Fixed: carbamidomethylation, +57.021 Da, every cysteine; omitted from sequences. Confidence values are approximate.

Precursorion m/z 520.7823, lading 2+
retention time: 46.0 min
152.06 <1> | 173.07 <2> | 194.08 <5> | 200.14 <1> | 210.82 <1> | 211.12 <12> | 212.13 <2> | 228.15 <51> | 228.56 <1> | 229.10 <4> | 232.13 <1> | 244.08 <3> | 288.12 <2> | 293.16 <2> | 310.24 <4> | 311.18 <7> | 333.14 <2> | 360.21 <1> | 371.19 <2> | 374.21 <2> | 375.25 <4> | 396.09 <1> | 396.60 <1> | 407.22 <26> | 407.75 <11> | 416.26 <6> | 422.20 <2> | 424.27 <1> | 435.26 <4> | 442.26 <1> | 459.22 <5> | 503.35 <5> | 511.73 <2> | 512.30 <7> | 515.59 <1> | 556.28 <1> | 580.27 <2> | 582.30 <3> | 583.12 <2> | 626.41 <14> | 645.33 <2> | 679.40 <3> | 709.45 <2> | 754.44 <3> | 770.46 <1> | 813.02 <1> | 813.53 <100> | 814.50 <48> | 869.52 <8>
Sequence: VQPAWVQGR - almost certain
Bond coverage: 5 of 8; Protein match: Complex III subunit 9 (AB1Y20_011627, A0AB34IJL4); Position in protein: 2-10
Marked peaks:
m/z 232.13: y(2)
m/z 360.21: y(3)
m/z 459.22: y(4)
m/z 645.33: y(5)
m/z 813.53: y(7)
m/z 407.22: y(7)++
m/z 228.15: b(2)
m/z 582.30: b(5)
m/z 211.12: b(2)-NH3
m/z 511.73: precursor-H2O++
m/z 814.50: y(7) M+1

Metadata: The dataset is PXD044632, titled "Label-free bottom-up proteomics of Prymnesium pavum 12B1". Sample organism: Prymnesium parvum. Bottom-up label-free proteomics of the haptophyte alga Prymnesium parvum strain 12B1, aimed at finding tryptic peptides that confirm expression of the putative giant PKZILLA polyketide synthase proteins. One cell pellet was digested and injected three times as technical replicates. Digested with trypsin. Which instrument and fragmentation? Orbitrap Fusion and CID. Fragment m/z values are accurate only to about 0.5.